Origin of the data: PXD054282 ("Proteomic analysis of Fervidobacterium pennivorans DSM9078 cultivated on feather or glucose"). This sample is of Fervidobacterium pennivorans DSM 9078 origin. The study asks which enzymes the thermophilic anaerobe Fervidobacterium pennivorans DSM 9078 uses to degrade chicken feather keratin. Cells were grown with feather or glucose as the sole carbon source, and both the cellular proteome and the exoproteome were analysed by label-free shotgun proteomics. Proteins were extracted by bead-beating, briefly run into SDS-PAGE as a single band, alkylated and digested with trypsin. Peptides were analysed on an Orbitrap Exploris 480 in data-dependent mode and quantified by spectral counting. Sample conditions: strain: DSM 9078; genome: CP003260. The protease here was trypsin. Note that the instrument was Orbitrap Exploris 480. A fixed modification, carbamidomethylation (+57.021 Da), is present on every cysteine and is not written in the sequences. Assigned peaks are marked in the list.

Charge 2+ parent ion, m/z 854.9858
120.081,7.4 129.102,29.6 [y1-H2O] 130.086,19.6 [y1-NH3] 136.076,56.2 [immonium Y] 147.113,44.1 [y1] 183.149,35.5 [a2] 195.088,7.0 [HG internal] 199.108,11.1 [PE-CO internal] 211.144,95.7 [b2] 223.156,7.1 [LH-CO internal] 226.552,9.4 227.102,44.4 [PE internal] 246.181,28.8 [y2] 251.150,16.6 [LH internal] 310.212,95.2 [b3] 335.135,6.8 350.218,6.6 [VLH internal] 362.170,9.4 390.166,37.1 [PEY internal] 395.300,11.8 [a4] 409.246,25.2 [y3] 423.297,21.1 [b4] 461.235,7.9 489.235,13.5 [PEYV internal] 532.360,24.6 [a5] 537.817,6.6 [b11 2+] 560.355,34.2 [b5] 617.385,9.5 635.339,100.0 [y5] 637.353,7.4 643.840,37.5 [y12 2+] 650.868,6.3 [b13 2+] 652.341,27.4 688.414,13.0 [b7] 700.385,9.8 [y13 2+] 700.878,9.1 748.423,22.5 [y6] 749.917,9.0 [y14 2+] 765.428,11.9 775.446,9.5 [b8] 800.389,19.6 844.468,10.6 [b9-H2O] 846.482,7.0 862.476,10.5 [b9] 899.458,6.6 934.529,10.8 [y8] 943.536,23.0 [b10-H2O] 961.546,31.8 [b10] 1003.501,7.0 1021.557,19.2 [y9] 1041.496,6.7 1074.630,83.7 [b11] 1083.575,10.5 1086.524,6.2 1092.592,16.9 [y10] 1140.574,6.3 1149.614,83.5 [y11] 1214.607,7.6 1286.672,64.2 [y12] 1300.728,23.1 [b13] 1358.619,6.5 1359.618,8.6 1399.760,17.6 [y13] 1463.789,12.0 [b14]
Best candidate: PLVLHGASSVLPEYVK
Confidence: 0.99
Mods: none
Theoretical neutral mass: 1707.9560 Da
Taxon: Fervidobacterium pennivorans
Measured neutral mass: 1707.957 Da